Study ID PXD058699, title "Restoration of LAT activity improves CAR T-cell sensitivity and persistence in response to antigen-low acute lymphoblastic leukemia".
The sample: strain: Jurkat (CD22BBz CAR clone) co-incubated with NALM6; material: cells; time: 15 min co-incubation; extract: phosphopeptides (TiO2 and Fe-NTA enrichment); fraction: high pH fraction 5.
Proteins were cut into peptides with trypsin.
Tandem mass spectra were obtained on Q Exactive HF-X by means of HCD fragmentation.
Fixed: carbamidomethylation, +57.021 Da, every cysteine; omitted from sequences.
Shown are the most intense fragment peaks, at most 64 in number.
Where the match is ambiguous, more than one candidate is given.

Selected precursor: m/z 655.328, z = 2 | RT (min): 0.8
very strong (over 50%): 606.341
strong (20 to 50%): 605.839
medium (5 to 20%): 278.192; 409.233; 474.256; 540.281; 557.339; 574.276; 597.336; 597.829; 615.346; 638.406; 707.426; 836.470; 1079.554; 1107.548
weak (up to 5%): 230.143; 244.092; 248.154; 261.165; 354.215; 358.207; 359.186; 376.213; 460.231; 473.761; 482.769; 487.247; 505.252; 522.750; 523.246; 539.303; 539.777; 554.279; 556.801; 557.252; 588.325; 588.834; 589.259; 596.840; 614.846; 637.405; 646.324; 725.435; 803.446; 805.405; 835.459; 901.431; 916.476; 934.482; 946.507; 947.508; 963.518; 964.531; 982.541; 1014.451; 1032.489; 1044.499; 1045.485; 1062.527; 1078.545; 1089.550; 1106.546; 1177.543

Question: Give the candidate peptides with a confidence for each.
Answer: {"K[+4.0251]DQES[+79.9663]PK[+4.0251]MPR[+6.0201]": "confident"}

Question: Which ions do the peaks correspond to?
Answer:
m/z 230.14: b2-H2O
m/z 244.09: internal-DQ
m/z 248.15: b2
m/z 261.17: y2-NH3
m/z 278.19: y2
m/z 354.22: y6-H3PO4^2+
m/z 358.21: b3-H2O
m/z 359.19: b3-NH3
m/z 376.21: b3
m/z 409.23: y3
m/z 482.77: y8-H3PO4^2+
m/z 487.25: b4-H2O
m/z 505.25: b4
m/z 522.75: y8-H2O^2+
m/z 523.25: y8-NH3^2+
m/z 540.28: y9-H3PO4^2+
m/z 574.28: b5-H3PO4
m/z 606.34: precursor-H3PO4^2+
m/z 638.41: y5
m/z 646.32: precursor-H2O^2+
m/z 707.43: y6-H3PO4
m/z 803.45: b7-H3PO4
m/z 805.41: y6
m/z 836.47: y7-H3PO4
m/z 901.43: b7
m/z 964.53: y8-H3PO4
m/z 1014.45: b8-H2O
m/z 1044.50: y8-H2O
m/z 1045.49: y8-NH3
m/z 1079.55: y9-H3PO4
m/z 1177.54: y9

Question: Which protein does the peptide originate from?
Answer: Phosphatidylinositol 3,4,5-trisphosphate 5-phosphatase 1 (INPP5D, Q92835), residues 1035 to 1044.